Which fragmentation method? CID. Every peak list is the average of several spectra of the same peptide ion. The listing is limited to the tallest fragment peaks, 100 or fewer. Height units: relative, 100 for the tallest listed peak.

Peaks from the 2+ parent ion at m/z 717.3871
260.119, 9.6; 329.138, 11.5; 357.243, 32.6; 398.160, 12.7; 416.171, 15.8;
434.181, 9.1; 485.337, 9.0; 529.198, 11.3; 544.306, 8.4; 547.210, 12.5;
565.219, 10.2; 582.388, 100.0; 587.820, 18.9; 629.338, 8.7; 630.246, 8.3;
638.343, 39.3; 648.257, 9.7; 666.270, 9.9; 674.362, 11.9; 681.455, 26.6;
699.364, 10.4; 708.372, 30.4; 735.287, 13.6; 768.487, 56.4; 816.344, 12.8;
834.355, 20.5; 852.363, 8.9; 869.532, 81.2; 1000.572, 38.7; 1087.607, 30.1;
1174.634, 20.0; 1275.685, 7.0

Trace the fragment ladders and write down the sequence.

A neutral mass of 1432.760 Da follows from the precursor at m/z 717.3871 with charge 2+.

Series: y; read from: C-terminus; start: water plus a proton (19.018):
y ion 357.243: +338.225 = a gap (residues unknown)
y ion 485.337: +128.094 = K
y ion 582.388: +97.051 = P
y ion 681.455: +99.067 = V
y ion 768.487: +87.032 = S
y ion 869.532: +101.045 = T
y ion 1000.572: +131.040 = M
y ion 1087.607: +87.035 = S
y ion 1174.634: +87.027 = S
y ion 1275.685: +101.051 = T
From the final y ion to the full peptide (MH+): 158.08 = a gap, perhaps A + S, or G + T

b ladder, read from the N-terminal end, beginning with a proton (1.007):
b ion 260.119: +259.112 = a gap, perhaps C + R, or M + Q
b ion 434.181: +174.062 = a gap, perhaps A + C, or S + S
b ion 565.219: +131.038 = M
b ion 666.270: +101.051 = T
b ion 852.363: +186.093 = a gap, perhaps W, or S + V

Together the steps give (158.08 Da)TSSMTSVPK(338.225 Da), with each open stretch written as its mass.

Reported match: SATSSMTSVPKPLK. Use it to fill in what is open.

158.08 Da is SA, whose residues add up to 158.069.
338.225 Da is PLK, whose residues add up to 338.232.
The whole peptide comes to 1432.760 Da, against 1432.760 measured.

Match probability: 99%
Ions assigned: 357.243 (y3+) | 485.337 (y4+) | 582.388 (y5+) | 681.455 (y6+) | 768.487 (y7+) | 869.532 (y8+) | 1000.572 (y9+) | 1087.607 (y10+) | 544.306 (y10++) | 1174.634 (y11+) | 587.820 (y11++) | 1275.685 (y12+) | 638.343 (y12++) | 260.119 (b3+) | 434.181 (b5+) | 565.219 (b6+) | 666.270 (b7+) | 852.363 (b9+) | 629.338 (y12-H2O++) | 329.138 (b4-H2O+) | 416.171 (b5-H2O+) | 547.210 (b6-H2O+) | 648.257 (b7-H2O+) | 735.287 (b8-H2O+) | 834.355 (b9-H2O+) | 708.372 (prec-H2O++)